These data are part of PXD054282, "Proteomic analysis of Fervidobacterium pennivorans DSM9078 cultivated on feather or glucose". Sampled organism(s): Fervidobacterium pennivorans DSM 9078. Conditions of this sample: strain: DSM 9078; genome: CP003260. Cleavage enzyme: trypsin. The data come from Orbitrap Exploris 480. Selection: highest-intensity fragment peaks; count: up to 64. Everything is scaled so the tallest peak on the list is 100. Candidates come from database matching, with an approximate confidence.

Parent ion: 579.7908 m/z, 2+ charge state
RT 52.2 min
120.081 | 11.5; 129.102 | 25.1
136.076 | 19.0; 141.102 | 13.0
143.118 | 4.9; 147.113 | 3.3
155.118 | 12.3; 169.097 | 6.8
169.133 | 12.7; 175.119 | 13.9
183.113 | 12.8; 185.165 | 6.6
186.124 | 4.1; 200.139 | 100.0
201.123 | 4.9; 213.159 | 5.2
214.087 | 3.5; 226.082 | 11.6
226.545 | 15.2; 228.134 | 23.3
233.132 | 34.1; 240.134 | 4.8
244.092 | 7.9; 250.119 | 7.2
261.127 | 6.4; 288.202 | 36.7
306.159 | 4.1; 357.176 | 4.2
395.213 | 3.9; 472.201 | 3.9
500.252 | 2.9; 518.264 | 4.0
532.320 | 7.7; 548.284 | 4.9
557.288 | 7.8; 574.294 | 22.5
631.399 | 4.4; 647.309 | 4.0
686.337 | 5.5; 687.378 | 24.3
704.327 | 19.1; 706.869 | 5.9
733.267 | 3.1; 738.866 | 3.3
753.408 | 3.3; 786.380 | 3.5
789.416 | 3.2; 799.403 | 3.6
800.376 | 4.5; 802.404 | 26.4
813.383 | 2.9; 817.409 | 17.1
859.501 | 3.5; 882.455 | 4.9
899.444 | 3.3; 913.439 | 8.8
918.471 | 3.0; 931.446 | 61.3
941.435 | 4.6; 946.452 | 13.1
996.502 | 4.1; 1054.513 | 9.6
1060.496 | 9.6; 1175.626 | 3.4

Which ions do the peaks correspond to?
175.119 [y1] | 288.202 [y2] | 574.294 [y5] | 687.378 [y6] | 802.404 [y7] | 931.446 [y8] | 228.134 [b2] | 357.176 [b3] | 472.201 [b4] | 913.439 [y8-H2O] | 200.139 [a2]

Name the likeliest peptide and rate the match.
NIEDIGNDIR (99%)